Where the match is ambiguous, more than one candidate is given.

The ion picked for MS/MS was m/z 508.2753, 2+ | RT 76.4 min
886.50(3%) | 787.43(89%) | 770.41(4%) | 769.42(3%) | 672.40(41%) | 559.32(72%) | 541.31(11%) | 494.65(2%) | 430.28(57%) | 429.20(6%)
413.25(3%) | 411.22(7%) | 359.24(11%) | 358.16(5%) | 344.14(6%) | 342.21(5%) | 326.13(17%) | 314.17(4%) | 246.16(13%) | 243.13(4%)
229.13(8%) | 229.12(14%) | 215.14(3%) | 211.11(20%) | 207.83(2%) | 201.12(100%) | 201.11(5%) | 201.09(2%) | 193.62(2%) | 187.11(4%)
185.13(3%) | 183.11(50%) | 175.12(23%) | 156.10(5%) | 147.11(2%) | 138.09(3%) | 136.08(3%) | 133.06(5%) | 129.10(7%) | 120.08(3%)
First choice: EVDLEALAR
Confidence in the match: 0.99
Other candidates: n/a
Theoretical neutral mass: 1014.5346 Da
Error: +1.4 ppm
Bond coverage: 8 of 8
Annotated peaks:
ion	m/z
y1 +R	175.12
y2 +A	246.16
y3 +L	359.24
y4 +A	430.28
y5 +E	559.32
y6 +L	672.40
y7 +D	787.43
y8 +V	886.50
b2 +EV	229.12
b3 +D	344.14
y2-NH3	229.13
y3-NH3	342.21
y4-NH3	413.25
y5-H2O	541.31
y7-H2O	769.42
b2-H2O	211.11
b3-H2O	326.13
a2	201.12
internal AL	185.13
internal EA	201.09
internal LE-CO	215.14
internal LE	243.13
internal LEA	314.17
internal DLE	358.16
internal DLEA	429.20

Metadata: The sample material stems from Marchantia polymorpha. Digestion of the proteins employed trypsin. The peptide ions were fragmented by HCD; the mass spectrometer was Orbitrap Exploris 480.